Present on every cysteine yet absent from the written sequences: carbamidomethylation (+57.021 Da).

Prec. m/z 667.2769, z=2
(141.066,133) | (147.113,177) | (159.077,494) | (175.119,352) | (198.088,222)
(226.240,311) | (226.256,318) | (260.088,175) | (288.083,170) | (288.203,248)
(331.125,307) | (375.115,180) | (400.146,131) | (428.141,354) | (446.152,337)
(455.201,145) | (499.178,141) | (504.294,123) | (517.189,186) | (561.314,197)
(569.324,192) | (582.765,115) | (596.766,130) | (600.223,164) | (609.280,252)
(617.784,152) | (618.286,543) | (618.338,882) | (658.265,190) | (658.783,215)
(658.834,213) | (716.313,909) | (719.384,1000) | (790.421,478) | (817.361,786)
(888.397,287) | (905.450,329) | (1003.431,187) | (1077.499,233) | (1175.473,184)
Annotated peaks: 175.119 [y1], 288.203 [y2], 455.201 [y3], 716.313 [y6], 817.361 [y7], 888.397 [y8], 1003.431 [y9], 1175.473 [y11], 159.077 [b2], 331.125 [b4], 446.152 [b5], 517.189 [b6], 504.294 [y4-98], 561.314 [y5-98], 618.338 [y6-98], 719.384 [y7-98], 790.421 [y8-98], 905.450 [y9-98], 1077.499 [y11-98], 582.765 [y12-98^2], 141.066 [b2-18], 198.088 [b3-18], 428.141 [b5-18], 499.178 [b6-18], 600.223 [b7-18], 618.286 [precursor-98^2], 658.265 [precursor-18^2], 260.088 [SGD internal], 288.083 [GDD internal], 375.115 [SGDD internal]
Match: ASGDDATGGFS(ph)LR
Match probability: 99%
PTMs: phosphorylation on S11
Theoretical neutral mass: 1332.5347 Da
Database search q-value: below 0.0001
Order not fixed by the main ion series: A1-S2, G3-D4, G8-F10

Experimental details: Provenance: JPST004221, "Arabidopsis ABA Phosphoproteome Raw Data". Species sampled: Arabidopsis thaliana. Conditions of this sample: strain: Col-0; genotype: wild type; material: shoot; treatment: abscisic acid (ABA); dose: 50 µM; time: 90 min; extract: phosphopeptide enrichment (HAMMOC). Proteolysis was carried out with trypsin. Acquisition: HCD on Q Exactive.